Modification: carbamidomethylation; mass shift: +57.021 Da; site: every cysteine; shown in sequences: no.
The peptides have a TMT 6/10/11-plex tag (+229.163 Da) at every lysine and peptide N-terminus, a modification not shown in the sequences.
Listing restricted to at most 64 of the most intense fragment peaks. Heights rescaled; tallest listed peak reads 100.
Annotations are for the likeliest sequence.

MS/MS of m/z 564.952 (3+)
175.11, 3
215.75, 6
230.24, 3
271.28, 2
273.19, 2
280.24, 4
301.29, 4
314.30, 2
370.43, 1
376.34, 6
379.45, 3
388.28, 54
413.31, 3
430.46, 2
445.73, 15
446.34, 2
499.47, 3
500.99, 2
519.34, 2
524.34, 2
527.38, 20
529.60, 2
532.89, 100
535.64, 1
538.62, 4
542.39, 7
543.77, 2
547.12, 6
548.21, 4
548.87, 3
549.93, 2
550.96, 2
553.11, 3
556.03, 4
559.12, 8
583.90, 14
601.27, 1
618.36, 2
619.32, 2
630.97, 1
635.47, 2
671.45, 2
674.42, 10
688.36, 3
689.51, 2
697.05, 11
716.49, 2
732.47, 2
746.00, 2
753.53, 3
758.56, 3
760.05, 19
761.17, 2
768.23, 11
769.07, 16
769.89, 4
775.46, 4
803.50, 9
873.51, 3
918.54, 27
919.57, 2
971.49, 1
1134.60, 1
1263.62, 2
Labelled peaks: 175.11 is y1 +R, 215.75 is y3 2+ +VR, 280.24 is y4 2+ +E, 775.46 is y6 +SE, 388.28 is y6 2+, 445.73 is y7 2+ +D, 583.90 is y9 2+ +FE, 697.05 is y11 2+ +PE, 301.29 is b1 +A, 527.38 is b3 +PE, 674.42 is b4 +F, 803.50 is b5 +E, 918.54 is b6 +D, 1134.60 is b8 +SE, 1263.62 is b9 +E, 760.05 is b11 2+ +VR, 314.30 is y2-NH3, 413.31 is y3-NH3, 542.39 is y4-NH3, 671.45 is y5-NH3, 379.45 is y6-H2O 2+, 873.51 is y7-NH3, 499.47 is a3, 919.57 is b6 M+1
Likeliest peptide: APEFEDSEEVRR [0.99]
Formula: C69[13C]4H114N19[15N]O26 | Matched intensity: 51% | Backbone bonds with an ion: 8 of 11 | Source protein: Twinkle mtDNA helicase (TWNK, Q96RR1) | Residues: 145-156 | Taxon: Homo sapiens | Measured neutral mass: 1691.834 Da | Order not fixed by the main ion series: P2-E3, S7-E8, V10-R11

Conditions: This one is from Homo sapiens. Conditions of this sample: run type: fraction series; strain: Jurkat; material: cells; health: T-cell acute lymphoblastic leukemia cell line; time: 4 hours; tmt channels: vehicle (DMSO) x3, ALV1 1 µM, ALV2 1 µM; fraction: 21. Proteolysis was carried out with trypsin. Setup: Orbitrap Fusion Lumos, CID. Fragment tolerance: 0.5 m/z.